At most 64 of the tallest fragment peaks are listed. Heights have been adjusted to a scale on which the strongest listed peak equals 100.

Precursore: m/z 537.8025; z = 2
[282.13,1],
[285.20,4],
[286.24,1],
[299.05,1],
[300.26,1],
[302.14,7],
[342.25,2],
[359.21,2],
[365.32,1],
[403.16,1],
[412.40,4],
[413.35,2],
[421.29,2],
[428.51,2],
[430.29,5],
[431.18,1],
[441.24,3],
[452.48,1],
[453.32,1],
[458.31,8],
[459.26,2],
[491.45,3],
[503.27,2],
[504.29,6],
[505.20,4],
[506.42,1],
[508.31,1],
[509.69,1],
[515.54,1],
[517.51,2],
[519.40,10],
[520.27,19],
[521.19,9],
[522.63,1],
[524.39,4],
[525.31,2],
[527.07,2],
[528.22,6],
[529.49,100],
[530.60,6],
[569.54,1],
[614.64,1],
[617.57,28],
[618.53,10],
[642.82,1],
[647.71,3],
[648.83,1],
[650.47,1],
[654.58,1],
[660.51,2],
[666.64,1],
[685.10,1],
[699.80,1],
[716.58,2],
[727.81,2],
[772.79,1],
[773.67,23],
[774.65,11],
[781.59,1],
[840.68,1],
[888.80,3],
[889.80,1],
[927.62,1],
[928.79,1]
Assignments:
- b2-NH3, 285.20
- b2, 302.14
- a4, 430.29
- b4, 458.31
- b4 iso1, 459.26
- y4, 520.27
- y5, 617.57
- y5 iso1, 618.53
- y6, 716.58
- y7, 773.67
- y7 iso1, 774.65
- y8, 888.80
- y8 iso1, 889.80
Candidates, best first:
  WDGVPFLIK | 50%
  WDGVPFILK | 50%
Mass alone cannot separate the I and L versions.
Observed mass: 1073.590 Da

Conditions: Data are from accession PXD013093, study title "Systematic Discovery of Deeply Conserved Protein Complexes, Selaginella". The origin of the sample is Selaginella moellendorffii. The enzyme used for digestion was trypsin. Spectrometer: Orbitrap Fusion Lumos. Fragment m/z values are accurate only to about 0.5.